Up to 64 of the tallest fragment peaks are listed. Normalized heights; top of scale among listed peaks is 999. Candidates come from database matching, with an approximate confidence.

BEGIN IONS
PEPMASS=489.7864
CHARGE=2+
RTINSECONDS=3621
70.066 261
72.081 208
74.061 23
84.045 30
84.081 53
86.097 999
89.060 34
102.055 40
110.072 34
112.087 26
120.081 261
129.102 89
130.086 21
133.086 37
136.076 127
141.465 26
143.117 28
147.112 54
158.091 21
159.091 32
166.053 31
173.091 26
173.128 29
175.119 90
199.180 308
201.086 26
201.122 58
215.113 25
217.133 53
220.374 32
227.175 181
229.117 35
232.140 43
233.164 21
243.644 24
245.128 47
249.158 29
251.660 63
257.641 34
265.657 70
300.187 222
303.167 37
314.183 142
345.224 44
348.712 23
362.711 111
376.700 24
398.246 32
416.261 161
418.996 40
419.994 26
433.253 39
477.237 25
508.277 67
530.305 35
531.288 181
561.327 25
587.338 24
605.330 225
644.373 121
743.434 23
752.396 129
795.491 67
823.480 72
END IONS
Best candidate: LLFPPTYK
Assignment confidence: 0.95
Mods: none; Chemical formula: C50H75N9O11; Matched intensity: 54%; Bonds covered: 4 of 7; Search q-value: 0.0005
Identified fragments:
147.112: y(1)
508.277: y(4)
605.330: y(5)
303.167: y(5)++
752.396: y(6)
376.700: y(6)++
227.175: b(2)
129.102: y(1)-H2O
130.086: y(1)-NH3
199.180: a(2)
217.133: int. FP-CO
245.128: int. FP
70.066: P immonium
74.061: T immonium
84.081: K-NH3 immonium
86.097: L/I immonium
120.081: F immonium
136.076: Y immonium
Probably co-isolated: LYRPPPVLDALGR [z=3] - y(1) 175.119, y(2) 232.140, y(3) 345.224, y(4) 416.261, b(3) 433.253, b(4) 530.305, y(5) 531.288, y(6) 644.373, b(7) 823.480

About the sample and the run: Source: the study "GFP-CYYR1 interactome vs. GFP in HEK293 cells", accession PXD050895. Source species: Homo sapiens. Conditions of this sample: strain: HEK293; material: cell lysate; extract: GFP-Trap affinity pull-down. enzyme=trypsin. MS/MS on Q Exactive HF-X, fragmentation by HCD.